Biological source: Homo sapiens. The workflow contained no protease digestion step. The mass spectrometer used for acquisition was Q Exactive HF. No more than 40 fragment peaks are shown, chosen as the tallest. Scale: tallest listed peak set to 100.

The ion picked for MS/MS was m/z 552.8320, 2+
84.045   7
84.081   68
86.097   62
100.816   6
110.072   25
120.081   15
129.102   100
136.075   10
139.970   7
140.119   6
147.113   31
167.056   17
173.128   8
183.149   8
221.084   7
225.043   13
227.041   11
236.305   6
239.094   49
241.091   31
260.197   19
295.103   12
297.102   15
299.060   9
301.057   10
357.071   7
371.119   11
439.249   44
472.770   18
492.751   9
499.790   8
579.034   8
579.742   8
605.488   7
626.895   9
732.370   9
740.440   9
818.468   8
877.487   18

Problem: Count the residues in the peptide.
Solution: Residue count: 9.

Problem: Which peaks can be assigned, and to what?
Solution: 147.113 -> y1 | 260.197 -> y2 | 740.440 -> y6 | 877.487 -> y7 | 439.249 -> y7(2+) | 732.370 -> b6 | 129.102 -> y1-H2O | 84.081 -> imm(K-NH3) | 86.097 -> imm(L/I) | 110.072 -> imm(H) | 120.081 -> imm(F) | 136.075 -> imm(Y)

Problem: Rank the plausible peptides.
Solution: KVHYGFILK
Certainty: confident, 98%